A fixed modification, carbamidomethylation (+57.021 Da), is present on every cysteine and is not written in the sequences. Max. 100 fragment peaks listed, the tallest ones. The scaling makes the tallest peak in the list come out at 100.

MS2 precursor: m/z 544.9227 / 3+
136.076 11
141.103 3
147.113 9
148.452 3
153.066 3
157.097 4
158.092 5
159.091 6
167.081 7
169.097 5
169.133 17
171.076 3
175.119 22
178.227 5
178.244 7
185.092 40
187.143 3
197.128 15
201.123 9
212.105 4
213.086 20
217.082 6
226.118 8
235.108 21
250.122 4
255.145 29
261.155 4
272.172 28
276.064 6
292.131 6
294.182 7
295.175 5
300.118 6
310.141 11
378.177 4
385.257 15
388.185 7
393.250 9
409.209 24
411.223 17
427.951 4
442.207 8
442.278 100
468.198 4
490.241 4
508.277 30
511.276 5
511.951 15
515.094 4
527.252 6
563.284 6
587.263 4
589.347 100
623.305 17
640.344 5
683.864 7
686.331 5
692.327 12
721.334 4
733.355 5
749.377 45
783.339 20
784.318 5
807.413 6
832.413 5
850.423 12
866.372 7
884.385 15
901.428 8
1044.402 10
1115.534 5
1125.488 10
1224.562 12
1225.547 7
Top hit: DPPVVDCTCFGLPR, 99%
Chemical formula: C70H109N19O22S2
Monoisotopic mass: 1631.7436 Da
Matched intensity: 70%
Cleavages seen: 12 of 13
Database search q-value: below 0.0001
Measured neutral mass: 1631.746 Da
Residues the ladder does not order: D1-P2
Fragment ions: y1-NH3 = 158.09; int PV-CO = 169.13; y1 = 175.12; a2 = 185.09; int PV = 197.13; b2 = 213.09; y2-NH3 = 255.15; y2 = 272.17; int DC = 276.06; b3-H2O = 292.13; int PPV = 294.18; y5 2+ = 295.18; b3 = 310.14; y3 = 385.26; int PPVV = 393.25; b4 = 409.21; int PVVD = 411.22; y4 = 442.28; b5 = 508.28; y5 = 589.35; b6 = 623.31; y6 = 749.38; b7 = 783.34; y7-H2O = 832.41; y7 = 850.42; b8-H2O = 866.37; b8 = 884.39; y9 = 1125.49; y10 = 1224.56

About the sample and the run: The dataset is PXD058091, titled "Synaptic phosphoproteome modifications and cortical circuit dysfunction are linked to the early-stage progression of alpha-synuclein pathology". Taxon: Mus musculus. Sample details: strain: C57; material: sensorimotor cortex homogenate; treatment: alpha-synuclein preformed fibrils; time: 3 months post-injection; extract: phosphopeptide enrichment (PolyMAC). The proteins were cleaved with trypsin. Instrument used: Orbitrap Fusion Lumos. Fragmentation used: HCD.